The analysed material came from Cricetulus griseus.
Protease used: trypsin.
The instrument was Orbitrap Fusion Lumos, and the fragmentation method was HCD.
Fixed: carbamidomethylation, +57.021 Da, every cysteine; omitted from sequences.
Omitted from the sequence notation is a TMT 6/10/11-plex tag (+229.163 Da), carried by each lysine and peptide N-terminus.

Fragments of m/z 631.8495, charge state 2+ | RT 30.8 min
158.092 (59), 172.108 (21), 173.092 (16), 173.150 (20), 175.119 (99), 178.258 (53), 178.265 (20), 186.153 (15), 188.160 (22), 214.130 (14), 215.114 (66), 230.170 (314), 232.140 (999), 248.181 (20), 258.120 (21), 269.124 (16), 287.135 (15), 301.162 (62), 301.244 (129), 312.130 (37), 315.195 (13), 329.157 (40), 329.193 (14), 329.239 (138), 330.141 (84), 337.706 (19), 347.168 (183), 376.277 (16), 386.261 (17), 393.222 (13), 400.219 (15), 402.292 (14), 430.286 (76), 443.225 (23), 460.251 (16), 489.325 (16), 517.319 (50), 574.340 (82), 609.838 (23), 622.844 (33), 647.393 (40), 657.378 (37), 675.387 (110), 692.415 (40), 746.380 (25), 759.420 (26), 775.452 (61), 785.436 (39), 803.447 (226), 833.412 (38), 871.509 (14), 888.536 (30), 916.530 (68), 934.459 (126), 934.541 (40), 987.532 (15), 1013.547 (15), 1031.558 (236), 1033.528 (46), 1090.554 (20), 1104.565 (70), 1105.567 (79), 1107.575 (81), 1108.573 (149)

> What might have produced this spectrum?
VTSGTQLN(+0.98)GR
Confidence: 99%
Next best: none close

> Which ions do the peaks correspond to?
y(1)-NH3 158.092, y(1) 175.119, y(2)-H2O 214.130, y(2)-NH3 215.114, whole tag 230.170, y(2) 232.140, internal GTQ-H2O 269.124, internal GTQ 287.135, a(1) 301.244, y(3)-H2O 329.157, b(1) 329.239, y(3)-NH3 330.141, y(3) 347.168, internal GTQL 400.219, a(2) 402.292, b(2) 430.286, y(4)-NH3 443.225, y(4) 460.251, a(3) 489.325, b(3) 517.319, b(4) 574.340, precursor-H2O²⁺ 622.844, a(5) 647.393, b(5)-H2O 657.378, b(5) 675.387, y(7) 746.380, a(6) 775.452, b(6)-H2O 785.436, b(6) 803.447, y(8) 833.412, a(7) 888.536, b(7) 916.530, y(9) 934.459, b(8)-H2O 1013.547, b(8) 1031.558

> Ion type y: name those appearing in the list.
y1, y2, y3, y4, y7, y8 and y9.

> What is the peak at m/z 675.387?
The ion b(5) gives the peak at m/z 675.387; it corresponds to the first 5 residues (VTSGT), charge 1+.

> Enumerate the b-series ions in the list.
b1, b2, b3, b4, b5, b6, b7 and b8.